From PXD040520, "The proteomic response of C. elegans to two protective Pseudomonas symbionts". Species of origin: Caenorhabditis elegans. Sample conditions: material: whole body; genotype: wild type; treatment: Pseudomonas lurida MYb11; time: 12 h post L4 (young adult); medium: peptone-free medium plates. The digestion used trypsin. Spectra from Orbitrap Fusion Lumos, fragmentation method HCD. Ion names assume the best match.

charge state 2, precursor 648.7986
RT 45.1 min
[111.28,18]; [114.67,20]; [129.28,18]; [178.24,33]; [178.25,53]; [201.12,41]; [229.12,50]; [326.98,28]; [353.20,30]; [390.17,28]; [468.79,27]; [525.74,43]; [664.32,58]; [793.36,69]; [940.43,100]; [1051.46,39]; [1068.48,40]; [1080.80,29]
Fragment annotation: 664.32: y6; 793.36: y7; 940.43: y8; 1068.48: y9; 229.12: b2; 1051.46: y9-NH3; 525.74: y9-H2O++; 201.12: a2
Proposed sequence: VEQFESAC(cam)AQK
Confidence: good, 90%
PTMs: carbamidomethylation on C8; Formula: C54H85N15O20S; Theoretical neutral mass: 1295.5816 Da; Error: +0.8 ppm; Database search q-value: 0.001; Protein: Galactokinase (tag-96, O01969); Taxon: Caenorhabditis elegans; Measured neutral mass: 1295.583 Da; Residues the ladder does not order: V1-E2, S6-K11